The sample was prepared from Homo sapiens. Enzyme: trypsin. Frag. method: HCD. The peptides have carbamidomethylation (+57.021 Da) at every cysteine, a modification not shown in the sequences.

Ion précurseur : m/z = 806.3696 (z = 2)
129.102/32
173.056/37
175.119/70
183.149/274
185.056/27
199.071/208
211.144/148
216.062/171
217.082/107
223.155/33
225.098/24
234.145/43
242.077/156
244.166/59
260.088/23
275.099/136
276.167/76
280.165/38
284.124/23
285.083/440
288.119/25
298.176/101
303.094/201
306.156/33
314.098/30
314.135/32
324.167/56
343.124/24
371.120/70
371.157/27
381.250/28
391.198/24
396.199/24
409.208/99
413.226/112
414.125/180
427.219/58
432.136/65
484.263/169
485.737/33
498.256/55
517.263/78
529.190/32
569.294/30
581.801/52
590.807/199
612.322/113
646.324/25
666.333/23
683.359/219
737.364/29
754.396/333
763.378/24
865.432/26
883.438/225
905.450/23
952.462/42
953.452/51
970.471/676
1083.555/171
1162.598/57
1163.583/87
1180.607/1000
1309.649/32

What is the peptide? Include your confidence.
[Carbamyl]-GDSEPLSEAAQAHTR (prob. 99%)

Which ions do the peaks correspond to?
y1 +R at 175.12, y2 +T at 276.17, y3 +H at 413.23, y4 +A at 484.26, y5 +Q at 612.32, y6 +A at 683.36, y7 +A at 754.40, y8 +E at 883.44, y9 +S at 970.47, y9(2+) at 485.74, y10 +L at 1083.56, y11 +P at 1180.61, y11(2+) at 590.81, y12 +E at 1309.65, b2 +[Carbamyl]-GD at 216.06, b3 +S at 303.09, b4 +E at 432.14, b5 +P at 529.19, y3-NH3 at 396.20, y6-NH3 at 666.33, y7-NH3 at 737.36, y8-H2O at 865.43, y9-H2O at 952.46, y9-NH3 at 953.45, y11-H2O at 1162.60, y11-NH3 at 1163.58, y11-H2O(2+) at 581.80, y12-H2O(2+) at 646.32, b3-H2O at 285.08, b4-H2O at 414.13, a3 at 275.10, internal PL-CO at 183.15, internal SE-H2O at 199.07, internal PL at 211.14, internal SE at 217.08, internal PLS-H2O at 280.17, internal SEA at 288.12, internal PLS at 298.18, internal SEP at 314.14, internal SEPL at 427.22, internal PLSEA at 498.26, internal PLSEAA at 569.29

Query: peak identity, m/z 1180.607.
m/z 1180.607 is y11: the last 11 residues (PLSEAAQAHTR), charge 1+.